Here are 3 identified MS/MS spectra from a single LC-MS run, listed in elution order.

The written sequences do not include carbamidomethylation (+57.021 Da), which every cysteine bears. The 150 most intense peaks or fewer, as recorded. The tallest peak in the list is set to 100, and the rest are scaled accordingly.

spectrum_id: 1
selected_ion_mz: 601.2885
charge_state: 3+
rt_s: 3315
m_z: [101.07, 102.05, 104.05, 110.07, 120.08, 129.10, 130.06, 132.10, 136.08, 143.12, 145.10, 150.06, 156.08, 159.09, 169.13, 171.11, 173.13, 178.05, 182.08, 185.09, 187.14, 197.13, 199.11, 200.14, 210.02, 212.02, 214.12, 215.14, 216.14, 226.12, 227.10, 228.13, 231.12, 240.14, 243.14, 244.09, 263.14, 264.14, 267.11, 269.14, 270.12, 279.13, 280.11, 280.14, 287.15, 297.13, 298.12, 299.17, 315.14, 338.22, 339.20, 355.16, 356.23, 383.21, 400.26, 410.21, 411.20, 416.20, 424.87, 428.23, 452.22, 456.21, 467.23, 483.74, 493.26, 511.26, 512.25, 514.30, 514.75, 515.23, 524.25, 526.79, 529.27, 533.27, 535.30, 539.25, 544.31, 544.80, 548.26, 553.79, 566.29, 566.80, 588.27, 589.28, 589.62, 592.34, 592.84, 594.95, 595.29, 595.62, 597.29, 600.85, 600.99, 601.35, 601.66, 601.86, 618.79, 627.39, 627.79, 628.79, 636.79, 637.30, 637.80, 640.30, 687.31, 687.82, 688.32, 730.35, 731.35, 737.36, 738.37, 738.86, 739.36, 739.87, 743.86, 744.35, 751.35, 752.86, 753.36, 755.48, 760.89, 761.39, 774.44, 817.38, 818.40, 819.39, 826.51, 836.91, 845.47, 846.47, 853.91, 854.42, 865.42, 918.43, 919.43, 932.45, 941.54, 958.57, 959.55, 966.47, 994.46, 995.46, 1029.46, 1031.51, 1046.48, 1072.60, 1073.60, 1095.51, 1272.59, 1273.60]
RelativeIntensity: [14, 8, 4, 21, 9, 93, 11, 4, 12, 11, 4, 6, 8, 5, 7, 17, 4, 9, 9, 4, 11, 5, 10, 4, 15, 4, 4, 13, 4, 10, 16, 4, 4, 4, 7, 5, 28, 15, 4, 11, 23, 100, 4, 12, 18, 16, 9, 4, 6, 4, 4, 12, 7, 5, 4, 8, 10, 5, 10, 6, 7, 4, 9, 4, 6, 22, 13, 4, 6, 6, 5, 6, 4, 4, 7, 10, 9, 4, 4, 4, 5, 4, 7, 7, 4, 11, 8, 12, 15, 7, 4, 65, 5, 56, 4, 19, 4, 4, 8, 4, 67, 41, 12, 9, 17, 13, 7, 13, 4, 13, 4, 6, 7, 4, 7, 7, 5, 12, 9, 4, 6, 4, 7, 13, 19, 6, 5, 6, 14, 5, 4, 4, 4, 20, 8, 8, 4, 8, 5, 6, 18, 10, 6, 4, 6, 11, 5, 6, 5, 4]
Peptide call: QWLTPEQTSGKEHPY as its M+1 isotope
Posterior probability: 99%
Other possibilities: none
Theoretical neutral mass: 1799.8479 Da
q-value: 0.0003
Residues whose order the peaks leave open: G10-E12
Annotated peaks: 101.07 a1 | 102.05 Imm-E | 110.07 Imm-H | 136.08 Imm-Y | 159.09 Imm-W | 171.11 TP-CO internal | 182.08 y1 | 187.14 LT-CO internal | 197.13 LT-H2O internal | 199.11 TP internal | 215.14 LT internal | 227.10 PE internal | 267.11 EH internal | 279.13 y2 | 280.14 y2 isotope | 287.15 a2 | 297.13 b2-H2O | 298.12 b2-NH3 | 315.14 b2 | 355.16 PEQ internal | 410.21 b3-H2O | 411.20 b3-NH3 | 416.20 y3 | 428.23 b3 | 452.22 GKEH internal | 456.21 TPEQ internal | 511.26 b4-H2O | 512.25 b4-NH3 | 514.75 y9-H2O^2+ | 515.23 y9-NH3^2+ | 529.27 b4 | 588.27 y10^2+ | 594.95 parent-H2O^3+ | 595.29 parent-NH3^3+ | 595.62 parent-NH3^3+ isotope | 627.79 y11-H2O^2+ | 636.79 y11^2+ | 637.30 y11^2+ isotope | 637.80 y11^2+ 2nd isotope | 687.31 y12^2+ | 687.82 y12^2+ isotope | 688.32 y12^2+ 2nd isotope | 730.35 y6 | 731.35 y6 isotope | 737.36 b6-H2O | 743.86 y13^2+ | 752.86 b13-H2O^2+ | 753.36 b13-H2O^2+ isotope | 817.38 y7 | 836.91 y14^2+ | 865.42 b7-H2O | 918.43 y8 | 919.43 y8 isotope | 966.47 b8-H2O | 1029.46 y9-NH3 | 1046.48 y9 | 1272.59 y11 | 1273.60 y11 isotope

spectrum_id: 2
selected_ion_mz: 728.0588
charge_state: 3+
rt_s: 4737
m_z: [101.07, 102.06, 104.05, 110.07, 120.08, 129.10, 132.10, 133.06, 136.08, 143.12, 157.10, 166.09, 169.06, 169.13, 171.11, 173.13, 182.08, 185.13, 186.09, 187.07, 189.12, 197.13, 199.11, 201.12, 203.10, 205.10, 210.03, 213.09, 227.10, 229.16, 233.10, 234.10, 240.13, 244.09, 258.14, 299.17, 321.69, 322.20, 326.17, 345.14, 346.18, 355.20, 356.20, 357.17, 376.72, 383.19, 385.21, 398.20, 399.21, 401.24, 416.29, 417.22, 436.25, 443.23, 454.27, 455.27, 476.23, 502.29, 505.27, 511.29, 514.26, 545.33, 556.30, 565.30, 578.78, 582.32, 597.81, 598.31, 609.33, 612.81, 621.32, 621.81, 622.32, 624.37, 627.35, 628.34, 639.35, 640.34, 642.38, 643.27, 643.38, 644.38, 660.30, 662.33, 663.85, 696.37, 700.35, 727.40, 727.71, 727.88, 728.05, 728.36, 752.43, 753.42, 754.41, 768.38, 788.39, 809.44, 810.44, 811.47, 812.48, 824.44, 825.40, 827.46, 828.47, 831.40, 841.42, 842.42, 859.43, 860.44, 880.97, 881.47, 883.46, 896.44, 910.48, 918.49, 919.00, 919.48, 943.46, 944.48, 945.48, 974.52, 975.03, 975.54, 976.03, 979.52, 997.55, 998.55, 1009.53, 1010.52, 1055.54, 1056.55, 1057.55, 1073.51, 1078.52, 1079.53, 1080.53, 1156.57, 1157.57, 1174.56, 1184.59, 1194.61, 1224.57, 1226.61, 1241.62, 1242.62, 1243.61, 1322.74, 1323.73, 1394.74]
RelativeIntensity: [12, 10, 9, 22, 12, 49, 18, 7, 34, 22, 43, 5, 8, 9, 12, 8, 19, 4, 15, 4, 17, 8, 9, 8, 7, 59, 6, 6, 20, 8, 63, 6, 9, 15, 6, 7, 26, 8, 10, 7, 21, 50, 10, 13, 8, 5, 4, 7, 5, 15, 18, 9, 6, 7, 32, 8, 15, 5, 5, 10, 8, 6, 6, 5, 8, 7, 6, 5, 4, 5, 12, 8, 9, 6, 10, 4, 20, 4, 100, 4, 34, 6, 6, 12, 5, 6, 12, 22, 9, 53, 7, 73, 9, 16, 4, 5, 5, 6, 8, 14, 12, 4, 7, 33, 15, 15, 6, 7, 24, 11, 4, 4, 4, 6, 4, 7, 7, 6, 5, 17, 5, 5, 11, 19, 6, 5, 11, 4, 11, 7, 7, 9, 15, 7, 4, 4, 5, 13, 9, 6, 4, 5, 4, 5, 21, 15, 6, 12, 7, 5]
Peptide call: TMLANEKAPVEGIGQPEKVGL as its M+1 isotope
Posterior probability: 99%
Other possibilities: none
Theoretical neutral mass: 2180.1511 Da
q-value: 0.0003
Residues whose order the peaks leave open: T1-M2, N5-E6, P9-V10, G14-Q15, K18-V19
Annotated peaks: 101.07 Imm-Q | 102.06 Imm-E | 104.05 Imm-M | 132.10 y1 | 171.11 y2-H2O | 189.12 y2 | 205.10 a2 | 233.10 b2 | 234.10 b2 isotope | 299.17 LAN internal | 321.69 y6^2+ | 322.20 y6^2+ isotope | 326.17 PVE internal | 346.18 b3 | 355.20 PEK internal | 357.17 EGIG internal | 376.72 y7-H2O^2+ | 383.19 PVEG internal | 416.29 y4 | 417.22 b4 | 443.23 ANEK internal | 454.27 PEKV internal | 455.27 PEKV internal isotope | 511.29 PEKVG internal | 545.33 y5 | 612.81 b12-NH3^2+ | 621.32 b12^2+ | 624.37 y6-H2O | 642.38 y6 | 643.27 b6-NH3 | 643.38 y6 isotope | 660.30 b6 | 752.43 y7-H2O | 753.42 y7-NH3 | 788.39 b7 | 809.44 y8-H2O | 810.44 y8-NH3 | 827.46 y8 | 828.47 y8 isotope | 841.42 b8-H2O | 842.42 b8-H2O isotope | 859.43 b8 | 860.44 b8 isotope | 918.49 y18^2+ | 919.00 y18^2+ isotope | 975.03 y19^2+ | 975.54 y19^2+ isotope | 1055.54 b10 | 1056.55 b10 isotope | 1184.59 b11 | 1241.62 b12 | 1242.62 b12 isotope | 1322.74 y13

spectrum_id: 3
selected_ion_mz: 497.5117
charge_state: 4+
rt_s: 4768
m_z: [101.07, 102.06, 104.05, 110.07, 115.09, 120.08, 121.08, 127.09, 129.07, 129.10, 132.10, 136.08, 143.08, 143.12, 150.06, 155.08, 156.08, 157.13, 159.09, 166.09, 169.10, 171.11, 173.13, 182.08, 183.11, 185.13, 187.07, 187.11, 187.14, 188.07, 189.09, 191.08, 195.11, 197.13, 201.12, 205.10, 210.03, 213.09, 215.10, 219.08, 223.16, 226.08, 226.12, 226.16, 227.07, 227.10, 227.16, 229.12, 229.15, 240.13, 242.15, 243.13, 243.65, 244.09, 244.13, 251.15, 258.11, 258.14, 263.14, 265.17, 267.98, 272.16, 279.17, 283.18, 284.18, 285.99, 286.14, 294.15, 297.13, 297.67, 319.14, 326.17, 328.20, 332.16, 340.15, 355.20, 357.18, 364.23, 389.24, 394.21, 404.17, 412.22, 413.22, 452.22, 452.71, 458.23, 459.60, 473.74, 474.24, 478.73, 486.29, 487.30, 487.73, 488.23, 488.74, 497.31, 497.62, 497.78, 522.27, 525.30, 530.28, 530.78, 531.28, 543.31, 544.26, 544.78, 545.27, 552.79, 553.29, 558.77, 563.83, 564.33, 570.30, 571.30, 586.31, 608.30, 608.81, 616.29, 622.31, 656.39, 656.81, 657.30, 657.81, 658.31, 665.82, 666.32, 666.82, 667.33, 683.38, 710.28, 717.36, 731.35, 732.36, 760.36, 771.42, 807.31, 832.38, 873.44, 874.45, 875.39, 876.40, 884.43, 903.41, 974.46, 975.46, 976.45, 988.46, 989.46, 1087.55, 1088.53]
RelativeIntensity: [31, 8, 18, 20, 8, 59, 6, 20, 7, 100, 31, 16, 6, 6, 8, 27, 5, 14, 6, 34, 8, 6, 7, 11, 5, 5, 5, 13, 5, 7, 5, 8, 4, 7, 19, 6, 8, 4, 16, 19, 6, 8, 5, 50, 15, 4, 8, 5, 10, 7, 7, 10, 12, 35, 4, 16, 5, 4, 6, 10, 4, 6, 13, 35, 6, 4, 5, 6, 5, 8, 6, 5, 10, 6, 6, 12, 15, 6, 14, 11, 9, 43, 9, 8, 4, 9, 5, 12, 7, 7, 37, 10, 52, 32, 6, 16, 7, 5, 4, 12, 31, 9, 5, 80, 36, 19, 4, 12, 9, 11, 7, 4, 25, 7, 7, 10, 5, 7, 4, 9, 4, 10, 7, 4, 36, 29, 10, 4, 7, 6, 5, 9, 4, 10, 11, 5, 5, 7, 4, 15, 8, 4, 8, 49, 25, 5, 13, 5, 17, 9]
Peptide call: VDKDKMDAAIQDLGPKEL as its M+1 isotope
Posterior probability: 99%
Other possibilities: none
Theoretical neutral mass: 1985.0139 Da
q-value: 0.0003
Residues whose order the peaks leave open: V1-D2, K3-D4, K16-E17
Annotated peaks: 101.07 Imm-Q | 102.06 Imm-E | 104.05 Imm-M | 132.10 y1 | 187.11 a2 | 215.10 b2 | 243.13 y2-H2O | 243.65 y4^2+ | 258.11 DAA internal | 272.16 y5^2+ | 283.18 GPK internal | 284.18 GPK internal isotope | 286.14 DLG internal | 326.17 b3-NH3 | 355.20 PKE internal | 357.18 IQD internal | 389.24 y3 | 412.22 GPKE internal | 413.22 GPKE internal isotope | 452.22 b8^2+ | 458.23 b4 | 478.73 b9-H2O^2+ | 486.29 y4 | 487.30 y4 isotope | 487.73 b9^2+ | 488.23 b9^2+ isotope | 488.74 b9^2+ 2nd isotope | 525.30 y5-H2O | 543.31 y5 | 586.31 b5 | 608.30 b11^2+ | 608.81 b11^2+ isotope | 656.39 y6 | 656.81 b12-H2O^2+ | 657.30 b12-NH3^2+ | 657.81 b12-NH3^2+ isotope | 658.31 b12-NH3^2+ 2nd isotope | 665.82 b12^2+ | 666.32 b12^2+ isotope | 717.36 b6 | 771.42 y7 | 832.38 b7 | 903.41 b8 | 974.46 b9 | 975.46 b9 isotope | 1087.55 b10

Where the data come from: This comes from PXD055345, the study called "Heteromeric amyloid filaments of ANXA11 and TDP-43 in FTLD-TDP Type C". The sample was sourced from Homo sapiens. Sample details: material: prefrontal cortex, sarkosyl-insoluble filament extract; clinical group: FTLD-TDP type C; extract: sarkosyl-insoluble, chymotrypsin digest; fraction: 3. The protease used was chymotrypsin. MS2 spectra: HCD, acquired on Q Exactive Plus.